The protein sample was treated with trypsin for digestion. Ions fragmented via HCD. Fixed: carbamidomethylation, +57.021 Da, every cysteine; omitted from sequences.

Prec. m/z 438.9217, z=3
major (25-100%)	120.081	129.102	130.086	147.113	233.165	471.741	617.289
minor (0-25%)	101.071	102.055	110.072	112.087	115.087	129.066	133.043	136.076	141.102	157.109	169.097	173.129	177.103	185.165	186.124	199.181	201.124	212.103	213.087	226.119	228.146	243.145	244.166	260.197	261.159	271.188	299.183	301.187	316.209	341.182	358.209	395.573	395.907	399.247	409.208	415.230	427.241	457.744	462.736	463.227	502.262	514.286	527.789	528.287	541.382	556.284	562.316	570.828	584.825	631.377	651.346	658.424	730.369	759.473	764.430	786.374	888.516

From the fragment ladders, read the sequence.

Given a precursor m/z of 438.9217 and a charge of 3+, the neutral mass equals 1313.743 Da.

y series | from C-terminus | start H2O + H+ (19.018):
y1 147.113: +128.095 = K
y2 260.197: +113.084 = L/I
y? 658.424: +398.227 = a stretch that the mass alone does not identify
y? 759.473: +101.049 = T
y? 888.516: +129.043 = E
From: last y ion; to: whole peptide (MH+); difference: 426.23 = a stretch that the mass alone does not identify

b series | from N-terminus | start H+ (1.007):
b2 228.146: +227.139 = a gap (could be A + R, or L/I + N, or Q + V, in either order)
b3 299.183: +71.037 = A
b4 427.241: +128.058 = Q
b5 556.284: +129.043 = E
b7 786.374: +230.090 = a gap (could be E + T, or M + V, in either order)

The complement of y 658.424 lies 129.04 from b 786.374: E
The complement of y 260.197 lies 269.19 from b 786.374: a gap (could be L/I + R, in either order)

So far the sequence reads [227.139]AQETE[269.19]LK, with masses in place of the unread parts. Any L could be I.

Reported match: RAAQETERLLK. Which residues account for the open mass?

- RA: calculated 227.138, observed 227.139
- RL: calculated 269.185, observed 269.19
The whole peptide comes to 1313.742 Da, against 1313.743 measured.

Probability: 99%
Peak assignments:
147.113  y1
260.197  y2
658.424  y5
759.473  y6
888.516  y7
228.146  b2
299.183  b3
427.241  b4
556.284  b5
786.374  b7
471.741  b8^2
528.287  b9^2
584.825  b10^2
129.102  y1-H2O
130.086  y1-NH3
570.828  y10-H2O^2
462.736  b8-H2O^2
463.227  b8-NH3^2
271.188  a3
399.247  a4
101.071  immonium Q
102.055  immonium E
112.087  immonium R-NH3